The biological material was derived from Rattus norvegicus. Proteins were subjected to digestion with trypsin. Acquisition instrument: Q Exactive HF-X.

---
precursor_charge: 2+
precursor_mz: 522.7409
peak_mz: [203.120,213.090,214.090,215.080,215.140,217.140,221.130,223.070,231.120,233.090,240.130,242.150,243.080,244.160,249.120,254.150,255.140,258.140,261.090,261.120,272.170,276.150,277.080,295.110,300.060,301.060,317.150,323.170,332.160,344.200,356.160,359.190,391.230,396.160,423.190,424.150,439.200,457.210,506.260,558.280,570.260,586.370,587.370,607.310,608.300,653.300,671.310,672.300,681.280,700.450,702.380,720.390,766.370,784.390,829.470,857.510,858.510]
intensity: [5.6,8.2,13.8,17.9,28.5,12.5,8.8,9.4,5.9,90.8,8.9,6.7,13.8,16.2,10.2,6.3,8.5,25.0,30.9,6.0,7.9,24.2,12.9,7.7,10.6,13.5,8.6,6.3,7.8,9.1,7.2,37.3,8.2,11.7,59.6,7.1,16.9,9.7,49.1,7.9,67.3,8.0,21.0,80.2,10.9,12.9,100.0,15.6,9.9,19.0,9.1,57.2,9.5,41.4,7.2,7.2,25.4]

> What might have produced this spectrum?
* EMLTFM[Oxidation]EK, 99%

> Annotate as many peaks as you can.
243.08 = b2-H2O, 261.09 = b2, 356.16 = b3-H2O, 359.19 = y3-CH4SO, 396.16 = int(TFM[Oxidation]), 423.19 = y3, 424.15 = int(FM[Oxidation]E), 457.21 = b4-H2O, 506.26 = y4-CH4SO, 570.26 = y4, 607.31 = y5-CH4SO, 653.30 = y5-H2O, 671.31 = y5, 720.39 = y6-CH4SO, 784.39 = y6

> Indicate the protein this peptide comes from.
Cytochrome P450 2C7 (Cyp2c7, P05179), residues 193 to 200 (not unique: other genes encoding it, 5).

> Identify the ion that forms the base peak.
m/z 671.310 represents y5, namely the last 5 residues (TFMEK), charge 1+.

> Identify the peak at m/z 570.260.
m/z 570.260 is identified as y4, representing the last 4 residues (FMEK), charge 1+.

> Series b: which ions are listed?
b2.